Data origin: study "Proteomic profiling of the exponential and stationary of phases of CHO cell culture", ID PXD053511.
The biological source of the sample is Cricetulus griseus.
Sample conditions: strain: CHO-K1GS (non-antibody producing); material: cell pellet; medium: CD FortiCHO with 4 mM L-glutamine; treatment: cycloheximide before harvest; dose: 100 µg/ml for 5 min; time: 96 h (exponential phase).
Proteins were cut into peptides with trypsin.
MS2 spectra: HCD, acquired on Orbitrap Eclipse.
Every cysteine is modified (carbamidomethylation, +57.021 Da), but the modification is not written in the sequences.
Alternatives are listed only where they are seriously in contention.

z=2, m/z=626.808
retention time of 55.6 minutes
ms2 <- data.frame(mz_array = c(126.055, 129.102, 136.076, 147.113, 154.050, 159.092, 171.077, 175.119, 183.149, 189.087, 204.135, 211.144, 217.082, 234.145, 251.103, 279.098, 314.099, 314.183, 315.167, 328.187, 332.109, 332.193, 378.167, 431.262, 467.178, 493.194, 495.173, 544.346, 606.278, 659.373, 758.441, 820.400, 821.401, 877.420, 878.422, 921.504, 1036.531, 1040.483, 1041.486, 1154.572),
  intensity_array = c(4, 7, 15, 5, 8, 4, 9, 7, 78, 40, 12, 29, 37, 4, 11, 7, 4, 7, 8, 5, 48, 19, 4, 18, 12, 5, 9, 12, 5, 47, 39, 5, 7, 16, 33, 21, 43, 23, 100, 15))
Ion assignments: y1 147.11, y2 204.14, y3 332.19, y4 431.26, y5 544.35, y6 659.37, y7 758.44, y8 921.50, y9 1036.53, b2 217.08, b3 332.11, b4 495.17, y1-H2O 129.10, y3-H2O 314.18, y3-NH3 315.17, b3-H2O 314.10, a2 189.09, a4 467.18, internal DY-CO 251.10, internal DY 279.10, internal VDI 328.19, internal DYV 378.17, internal DYVD 493.19, Imm-Y 136.08
Leading candidate: SEDYVDIVQGK [confident, 99%]
Molecular formula: C54H85N13O21
Calculated mass: 1251.5983 Da
Intensity explained: 56%
Bonds covered: 9 of 10
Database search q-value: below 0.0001
Order not fixed by the main ion series: S1-E2